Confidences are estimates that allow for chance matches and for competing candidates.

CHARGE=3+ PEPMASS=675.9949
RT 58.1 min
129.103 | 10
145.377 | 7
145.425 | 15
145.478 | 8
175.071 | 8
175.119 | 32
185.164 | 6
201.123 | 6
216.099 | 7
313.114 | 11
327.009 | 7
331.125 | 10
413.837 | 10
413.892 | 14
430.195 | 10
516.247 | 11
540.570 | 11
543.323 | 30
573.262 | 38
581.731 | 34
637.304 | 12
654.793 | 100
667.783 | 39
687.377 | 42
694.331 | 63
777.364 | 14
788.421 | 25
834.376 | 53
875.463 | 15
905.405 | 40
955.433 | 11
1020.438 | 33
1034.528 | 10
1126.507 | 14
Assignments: 175.119 = y1+, 543.323 = y5+, 687.377 = y7+, 788.421 = y8+, 875.463 = y9+, 175.071 = b2+, 331.125 = b4-H2O+, 430.195 = b5-H2O+
Sequences that fit:
1. SSSSVSSQGSVASSTGSPASIR (0.90)
PTMs: none
Theoretical neutral mass: 2024.9611 Da
Error: +0.9 ppm
Intensity explained: 23%
Backbone bonds with an ion: 6 of 21
Measured neutral mass: 2024.963 Da

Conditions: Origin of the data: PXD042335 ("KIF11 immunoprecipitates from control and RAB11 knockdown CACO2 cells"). This sample is of Homo sapiens origin. Anti-KIF11 immunoprecipitation with protein G agarose; SDS-PAGE, Sypro Ruby/Coomassie staining, gel slices pooled into high and low molecular weight samples; in-gel trypsin digestion, C18 desalting; LC-MS/MS on Q Exactive HF. The sample: strain: Caco2; material: cell lysate immunoprecipitate; genotype: RAB11 knockdown; treatment: anti-KIF11 immunoprecipitation. Digestion protease: trypsin. Instrument used: Q Exactive HF. Fragmentation used: HCD.